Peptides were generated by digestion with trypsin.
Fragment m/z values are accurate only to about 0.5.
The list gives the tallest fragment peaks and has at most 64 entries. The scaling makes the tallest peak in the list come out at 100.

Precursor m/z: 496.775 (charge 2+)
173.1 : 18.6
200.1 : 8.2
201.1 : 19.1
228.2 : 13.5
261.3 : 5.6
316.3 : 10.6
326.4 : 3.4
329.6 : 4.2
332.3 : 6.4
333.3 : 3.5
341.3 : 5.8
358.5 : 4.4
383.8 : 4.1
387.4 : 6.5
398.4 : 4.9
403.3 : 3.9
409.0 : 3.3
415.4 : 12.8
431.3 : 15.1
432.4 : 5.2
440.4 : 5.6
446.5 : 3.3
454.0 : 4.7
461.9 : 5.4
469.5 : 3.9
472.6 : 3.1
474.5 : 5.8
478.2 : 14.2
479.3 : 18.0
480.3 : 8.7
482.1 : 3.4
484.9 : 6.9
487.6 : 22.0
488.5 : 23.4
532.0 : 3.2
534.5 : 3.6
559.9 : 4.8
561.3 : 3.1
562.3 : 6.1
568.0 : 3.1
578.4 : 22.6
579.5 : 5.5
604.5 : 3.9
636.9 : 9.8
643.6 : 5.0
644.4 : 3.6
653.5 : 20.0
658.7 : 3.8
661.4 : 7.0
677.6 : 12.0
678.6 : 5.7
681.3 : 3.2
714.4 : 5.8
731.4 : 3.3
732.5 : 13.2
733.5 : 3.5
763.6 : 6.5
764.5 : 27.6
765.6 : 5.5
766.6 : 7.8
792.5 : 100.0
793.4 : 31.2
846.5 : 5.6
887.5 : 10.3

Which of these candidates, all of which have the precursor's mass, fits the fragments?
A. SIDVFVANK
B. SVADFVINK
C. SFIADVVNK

The answer is A. Count of matched b and y ions: 13 for A, 4 for B and 4 for C.

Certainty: very high
Assignments:
m/z 173.1: a2
m/z 201.1: b2
m/z 261.3: y2
m/z 316.3: b3
m/z 332.3: y3
m/z 415.4: b4
m/z 431.3: y4
m/z 432.4: y4 M+1
m/z 562.3: b5
m/z 578.4: y5
m/z 579.5: y5 M+1
m/z 661.4: b6
m/z 677.6: y6
m/z 678.6: y6 M+1
m/z 714.4: b7-H2O
m/z 732.5: b7
m/z 733.5: b7 M+1
m/z 792.5: y7
m/z 793.4: y7 M+1
m/z 846.5: b8